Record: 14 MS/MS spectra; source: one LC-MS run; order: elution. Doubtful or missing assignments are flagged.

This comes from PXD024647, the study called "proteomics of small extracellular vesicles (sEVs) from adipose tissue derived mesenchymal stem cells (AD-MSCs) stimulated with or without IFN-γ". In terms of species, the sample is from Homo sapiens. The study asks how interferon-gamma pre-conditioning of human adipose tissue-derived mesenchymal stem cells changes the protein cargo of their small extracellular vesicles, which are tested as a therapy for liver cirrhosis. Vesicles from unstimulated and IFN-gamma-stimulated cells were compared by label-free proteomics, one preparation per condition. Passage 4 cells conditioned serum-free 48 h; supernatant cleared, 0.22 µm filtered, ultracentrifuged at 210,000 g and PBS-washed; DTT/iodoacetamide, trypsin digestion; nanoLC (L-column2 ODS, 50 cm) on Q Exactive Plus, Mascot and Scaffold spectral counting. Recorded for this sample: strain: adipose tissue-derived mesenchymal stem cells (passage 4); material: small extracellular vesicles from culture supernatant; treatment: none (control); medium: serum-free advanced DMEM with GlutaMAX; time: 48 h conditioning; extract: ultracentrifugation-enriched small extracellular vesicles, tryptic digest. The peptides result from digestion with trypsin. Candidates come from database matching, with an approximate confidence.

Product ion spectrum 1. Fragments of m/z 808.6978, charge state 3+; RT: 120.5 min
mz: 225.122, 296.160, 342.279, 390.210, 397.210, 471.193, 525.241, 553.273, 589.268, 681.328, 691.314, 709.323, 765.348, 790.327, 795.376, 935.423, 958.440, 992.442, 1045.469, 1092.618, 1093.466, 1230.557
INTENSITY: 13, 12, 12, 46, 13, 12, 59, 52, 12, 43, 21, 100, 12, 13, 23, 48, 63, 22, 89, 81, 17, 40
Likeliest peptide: [Formyl]-RPGGEPSPEGTTGQSYNQYSQR
Estimated confidence: 85%
Also possible: other, probability 15%
Chemical formula: C100H150N32O39
From protein: Fibronectin (FN1, P02751)
Protein positions: 2426-2447
Annotated peaks: 390.210: y3, 553.273: y4, 681.328: y5, 795.376: y6, 958.440: y7, 1045.469: y8, 1230.557: y10, 525.241: b5, 709.323: b7, 935.423: b9, 992.442: b10, 691.314: b7-H2O

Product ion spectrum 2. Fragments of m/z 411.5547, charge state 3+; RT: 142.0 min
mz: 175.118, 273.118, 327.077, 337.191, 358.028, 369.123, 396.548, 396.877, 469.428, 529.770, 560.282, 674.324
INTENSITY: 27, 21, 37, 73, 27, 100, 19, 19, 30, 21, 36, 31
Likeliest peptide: [Formyl]-RFIDNLRDR
Estimated confidence: 35%
Also possible: other, probability 65%
Annotated peaks: 175.118: y1, 337.191: y5²⁺, 560.282: b4, 674.324: b5, 529.770: b8²⁺, 273.118: y2-NH3

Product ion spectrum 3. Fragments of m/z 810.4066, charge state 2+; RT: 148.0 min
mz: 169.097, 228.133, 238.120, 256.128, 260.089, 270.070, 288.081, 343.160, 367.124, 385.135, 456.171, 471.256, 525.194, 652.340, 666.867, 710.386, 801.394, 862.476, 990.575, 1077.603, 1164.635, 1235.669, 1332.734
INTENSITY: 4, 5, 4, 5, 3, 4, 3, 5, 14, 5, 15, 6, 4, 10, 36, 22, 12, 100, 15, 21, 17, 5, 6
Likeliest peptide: [Formyl]-GDSPASSKPISINYR
Estimated confidence: 85%
Also possible: other, probability 15%
Chemical formula: C69H110N20O25
From protein: Fibronectin (FN1, P02751)
Protein positions: 1616-1630
Annotated peaks: 652.340: y5, 862.476: y7, 990.575: y8, 1077.603: y9, 1164.635: y10, 1235.669: y11, 1332.734: y12, 666.867: y12²⁺, 710.386: y13²⁺, 288.081: b3, 385.135: b4, 456.171: b5, 270.070: b3-H2O, 367.124: b4-H2O, 525.194: b6-H2O, 260.089: a3, 801.394: precursor-H2O²⁺, 169.097: int. PA, 228.133: int. IN, 238.120: int. SPA-H2O, 256.128: int. SPA, 343.160: int. SPAS, 471.256: int. PASSK

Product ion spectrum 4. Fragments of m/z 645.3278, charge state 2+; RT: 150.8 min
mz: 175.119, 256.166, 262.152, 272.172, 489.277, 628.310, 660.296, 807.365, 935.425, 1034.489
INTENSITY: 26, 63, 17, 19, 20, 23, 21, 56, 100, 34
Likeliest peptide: VGVVQFSDE[Carbamidomethyl]PR
Estimated confidence: 35%
Also possible: VGVVQFSD[Carbamidomethyl]EPR, probability 35%; other, probability 30%
Annotated peaks (top candidate): 175.119: y1, 272.172: y2, 660.296: y5, 807.365: y6, 935.425: y7, 1034.489: y8, 256.166: b3

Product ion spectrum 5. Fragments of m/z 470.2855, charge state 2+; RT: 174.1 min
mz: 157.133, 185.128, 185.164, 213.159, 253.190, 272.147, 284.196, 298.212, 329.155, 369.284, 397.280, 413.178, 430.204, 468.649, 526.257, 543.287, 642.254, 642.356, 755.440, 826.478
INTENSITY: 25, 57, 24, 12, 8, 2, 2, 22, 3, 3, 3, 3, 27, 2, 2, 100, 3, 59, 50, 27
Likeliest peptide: IALVITD[Dehydrated]GR
Estimated confidence: 75%
Also possible: IALVIT[Dehydrated]DGR, probability 10%; other, probability 15%
From protein: Collagen alpha-1(VI) chain (COL6A1, P12109)
Protein positions: 723-731
Annotated peaks (top candidate): 329.155: y3, 430.204: y4, 543.287: y5, 272.147: y5²⁺, 642.356: y6, 755.440: y7, 826.478: y8, 185.128: b2, 298.212: b3, 397.280: b4, 413.178: y4-NH3, 526.257: y5-NH3, 157.133: a2, 369.284: a4, 185.164: int. LV-CO, 213.159: int. LV, 284.196: int. ALV

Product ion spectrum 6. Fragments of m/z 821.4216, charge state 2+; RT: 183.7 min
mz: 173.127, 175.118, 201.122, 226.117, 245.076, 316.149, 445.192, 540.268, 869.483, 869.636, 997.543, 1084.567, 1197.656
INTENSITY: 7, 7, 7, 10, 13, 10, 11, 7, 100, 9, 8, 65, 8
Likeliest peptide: SLDEISQPAQELK[Formyl]R
Estimated confidence: 85%
Also possible: other, probability 15%
Chemical formula: C69H116N20O26
From protein: Collagen alpha-3(VI) chain (COL6A3, P12111)
Protein positions: 561-574
Annotated peaks: 175.118: y1, 869.483: y7, 997.543: y8, 1084.567: y9, 1197.656: y10, 201.122: b2, 316.149: b3, 445.192: b4, 540.268: b5-H2O, 173.127: a2, 226.117: int. QP, 245.076: int. DE

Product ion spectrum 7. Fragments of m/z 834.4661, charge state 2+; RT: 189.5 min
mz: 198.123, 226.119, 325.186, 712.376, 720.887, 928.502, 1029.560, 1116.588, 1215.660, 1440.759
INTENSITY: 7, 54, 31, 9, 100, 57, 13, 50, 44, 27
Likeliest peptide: KVPQVSTPTLVEVS[Formyl]R
Estimated confidence: 25%
Also possible: KVPQVSTPT[Formyl]LVEVSR, probability 10%; other, probability 65%
Annotated peaks (top candidate): 928.502: y8, 1029.560: y9, 1116.588: y10, 1215.660: y11, 1440.759: y13, 720.887: y13²⁺, 712.376: y13-NH3²⁺, 198.123: int. PQ-CO, 226.119: int. PQ, 325.186: int. VPQ

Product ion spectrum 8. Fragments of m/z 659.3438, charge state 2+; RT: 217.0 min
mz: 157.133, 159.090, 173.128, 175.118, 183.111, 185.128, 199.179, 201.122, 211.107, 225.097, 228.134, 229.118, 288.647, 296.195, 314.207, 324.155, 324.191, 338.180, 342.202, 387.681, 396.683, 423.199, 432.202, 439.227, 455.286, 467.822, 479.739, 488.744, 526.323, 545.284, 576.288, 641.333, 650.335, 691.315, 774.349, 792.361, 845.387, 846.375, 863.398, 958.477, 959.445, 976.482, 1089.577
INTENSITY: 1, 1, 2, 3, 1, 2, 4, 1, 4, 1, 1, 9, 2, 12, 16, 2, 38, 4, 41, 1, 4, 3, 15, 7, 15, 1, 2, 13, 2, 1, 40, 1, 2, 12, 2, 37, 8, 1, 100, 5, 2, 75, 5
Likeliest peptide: [Formyl]-LSIIATDHTYR
Estimated confidence: 85%
Also possible: other, probability 15%
Chemical formula: C58H92N16O19
From protein: Collagen alpha-1(VI) chain (COL6A1, P12109)
Protein positions: 200-210
Annotated peaks: 175.118: y1, 338.180: y2, 439.227: y3, 576.288: y4, 691.315: y5, 792.361: y6, 396.683: y6²⁺, 863.398: y7, 432.202: y7²⁺, 976.482: y8, 488.744: y8²⁺, 1089.577: y9, 545.284: y9²⁺, 229.118: b2, 342.202: b3, 455.286: b4, 526.323: b5, 774.349: y6-H2O, 387.681: y6-H2O²⁺, 845.387: y7-H2O, 846.375: y7-NH3, 423.199: y7-H2O²⁺, 958.477: y8-H2O, 959.445: y8-NH3, 479.739: y8-H2O²⁺, 211.107: b2-H2O, 324.191: b3-H2O, 201.122: a2, 314.207: a3, 650.335: precursor-H2O²⁺, 157.133: int. IA-CO, 185.128: int. IA

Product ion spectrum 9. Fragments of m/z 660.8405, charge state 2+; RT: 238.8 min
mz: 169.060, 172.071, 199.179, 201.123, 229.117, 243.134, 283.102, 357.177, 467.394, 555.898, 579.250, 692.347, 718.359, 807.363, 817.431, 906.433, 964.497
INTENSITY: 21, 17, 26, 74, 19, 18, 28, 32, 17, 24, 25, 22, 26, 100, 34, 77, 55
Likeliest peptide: DLQFVEVT[Formyl]DVK
Estimated confidence: 35%
Also possible: other, probability 65%
Annotated peaks: 718.359: y6, 817.431: y7, 964.497: y8, 229.117: b2, 357.177: b3, 201.123: a2

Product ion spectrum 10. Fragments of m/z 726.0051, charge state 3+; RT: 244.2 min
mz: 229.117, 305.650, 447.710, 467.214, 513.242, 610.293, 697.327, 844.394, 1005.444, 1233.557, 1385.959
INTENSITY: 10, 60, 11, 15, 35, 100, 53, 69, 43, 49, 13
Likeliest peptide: YGGLHFSDQVEVFSPPGSD[Dehydrated]R
Estimated confidence: 30%
Also possible: YGGLHFSDQVEVFSPPGS[Dehydrated]DR, probability 5%; other, probability 65%
Annotated peaks (top candidate): 513.242: y5, 610.293: y6, 305.650: y6²⁺, 697.327: y7, 844.394: y8, 1005.444: b9, 1233.557: b11, 229.117: int. VE

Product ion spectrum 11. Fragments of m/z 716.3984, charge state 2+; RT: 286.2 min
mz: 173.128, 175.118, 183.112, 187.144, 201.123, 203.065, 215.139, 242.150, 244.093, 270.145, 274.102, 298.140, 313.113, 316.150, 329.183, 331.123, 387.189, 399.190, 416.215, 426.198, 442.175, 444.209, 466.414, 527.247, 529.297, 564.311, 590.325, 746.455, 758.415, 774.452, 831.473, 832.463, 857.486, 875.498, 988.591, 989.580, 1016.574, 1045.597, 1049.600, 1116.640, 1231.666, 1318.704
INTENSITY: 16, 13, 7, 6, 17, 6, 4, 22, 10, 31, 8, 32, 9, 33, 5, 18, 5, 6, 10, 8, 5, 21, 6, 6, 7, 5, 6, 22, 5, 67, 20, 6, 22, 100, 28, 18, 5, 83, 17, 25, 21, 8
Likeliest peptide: LSDAGITPLFLT[Formyl]R
Estimated confidence: 85%
Also possible: other, probability 15%
Chemical formula: C65H106N16O20
From protein: Collagen alpha-3(VI) chain (COL6A3, P12111)
Protein positions: 2533-2545
Annotated peaks: 175.118: y1, 564.311: y4, 774.452: y6, 875.498: y7, 988.591: y8, 1045.597: y9, 1116.640: y10, 1231.666: y11, 1318.704: y12, 201.123: b2, 316.150: b3, 387.189: b4, 444.209: b5, 857.486: y7-H2O, 183.112: b2-H2O, 298.140: b3-H2O, 426.198: b5-H2O, 173.128: a2, 416.215: a5, 187.144: int. IT-CO, 203.065: int. SD, 215.139: int. IT, 242.150: int. AGI, 244.093: int. DAG, 274.102: int. SDA, 331.123: int. SDAG

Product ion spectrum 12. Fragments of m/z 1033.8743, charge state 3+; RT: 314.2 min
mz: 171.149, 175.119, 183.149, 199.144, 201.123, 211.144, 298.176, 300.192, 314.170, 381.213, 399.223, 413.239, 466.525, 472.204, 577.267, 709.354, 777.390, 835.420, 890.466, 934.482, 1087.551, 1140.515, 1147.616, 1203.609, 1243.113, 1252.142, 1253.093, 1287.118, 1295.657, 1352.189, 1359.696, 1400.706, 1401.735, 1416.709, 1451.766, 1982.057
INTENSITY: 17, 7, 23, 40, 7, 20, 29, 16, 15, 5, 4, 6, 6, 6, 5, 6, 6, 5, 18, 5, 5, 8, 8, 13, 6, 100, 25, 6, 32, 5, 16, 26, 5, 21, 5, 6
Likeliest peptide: VVTPLSPPTNLHLEANPD[Carbamidomethyl]TGVLTVSWER
Estimated confidence: 15%
Also possible: VVTPLSPPTNLH[Carbamidomethyl]LEANPDTGVLTVSWER, probability 10%; VVTPLSPPTNLHLE[Carbamidomethyl]ANPDTGVLTVSWER, probability 10%; other, probability 65%
Annotated peaks (top candidate): 175.119: y1, 577.267: y4, 777.390: y6, 890.466: y7, 1147.616: y10, 1416.709: y12, 1203.609: y21²⁺, 1252.142: y22²⁺, 1295.657: y23²⁺, 1352.189: y24²⁺, 1400.706: y25²⁺, 199.144: b2, 300.192: b3, 1243.113: y22-H2O²⁺, 1287.118: y23-NH3²⁺, 171.149: a2, 183.149: int. PL-CO, 201.123: int. VT, 211.144: int. PL, 298.176: int. VTP, 314.170: int. LEA, 399.223: int. TPLS

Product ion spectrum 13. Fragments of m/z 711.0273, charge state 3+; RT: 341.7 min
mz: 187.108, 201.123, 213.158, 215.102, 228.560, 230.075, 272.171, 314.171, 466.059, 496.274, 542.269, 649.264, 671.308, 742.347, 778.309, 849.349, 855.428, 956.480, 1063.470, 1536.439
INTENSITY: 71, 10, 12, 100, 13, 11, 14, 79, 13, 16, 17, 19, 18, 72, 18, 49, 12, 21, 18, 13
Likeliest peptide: DVVLSIVNDLTIAESNC[Carbamidomethyl]P[Oxidation]R
Estimated confidence: 25%
Also possible: other, probability 75%
Annotated peaks: 649.264: y5, 778.309: y6, 849.349: y7, 1063.470: y9, 215.102: b2, 314.171: b3, 496.274: b5-H2O, 187.108: a2, 201.123: int. LS, 213.158: int. VL, 230.075: int. ND

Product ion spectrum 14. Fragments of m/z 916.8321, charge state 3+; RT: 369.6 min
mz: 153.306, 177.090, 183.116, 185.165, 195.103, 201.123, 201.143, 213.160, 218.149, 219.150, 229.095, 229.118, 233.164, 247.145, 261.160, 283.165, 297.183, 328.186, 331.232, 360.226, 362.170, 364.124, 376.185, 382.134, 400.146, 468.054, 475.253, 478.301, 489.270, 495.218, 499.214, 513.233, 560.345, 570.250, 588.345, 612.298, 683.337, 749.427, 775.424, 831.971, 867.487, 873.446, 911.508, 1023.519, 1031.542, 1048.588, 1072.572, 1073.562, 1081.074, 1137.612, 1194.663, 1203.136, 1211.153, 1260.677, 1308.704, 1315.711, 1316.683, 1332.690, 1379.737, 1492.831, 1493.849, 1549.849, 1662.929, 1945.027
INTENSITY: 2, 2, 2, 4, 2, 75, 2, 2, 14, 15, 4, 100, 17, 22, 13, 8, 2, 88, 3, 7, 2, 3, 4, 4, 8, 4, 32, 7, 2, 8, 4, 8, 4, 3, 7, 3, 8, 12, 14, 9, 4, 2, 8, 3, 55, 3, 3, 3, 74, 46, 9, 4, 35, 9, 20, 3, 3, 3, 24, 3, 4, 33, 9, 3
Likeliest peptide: DIVFLVD[Dehydrated]GSSALGLANFNAIRDFIAK
Estimated confidence: 60%
Also possible: DIVFLVDGS[Dehydrated]SALGLANFNAIRDFIAK, probability 15%; DIVFLVDGSS[Dehydrated]ALGLANFNAIRDFIAK, probability 15%
From protein: Collagen alpha-3(VI) chain (COL6A3, P12111)
Protein positions: 445-470
Annotated peaks (top candidate): 218.149: y2, 331.232: y3, 478.301: y4, 749.427: y6, 1194.663: y10, 1308.704: y11, 1379.737: y12, 1492.831: y13, 1549.849: y14, 775.424: y14²⁺, 1662.929: y15, 831.971: y15²⁺, 867.487: y16²⁺, 1031.542: y20²⁺, 1081.074: y21²⁺, 1137.612: y22²⁺, 1211.153: y23²⁺, 1260.677: y24²⁺, 229.118: b2, 328.186: b3, 475.253: b4, 588.345: b5, 1072.572: y21-NH3²⁺, 201.123: a2, 560.345: a5, 185.165: int. IV-CO, 213.160: int. IV, 219.150: int. VF-CO, 233.164: int. FL-CO, 247.145: int. VF, 261.160: int. FL, 360.226: int. IVF, 376.185: int. DFI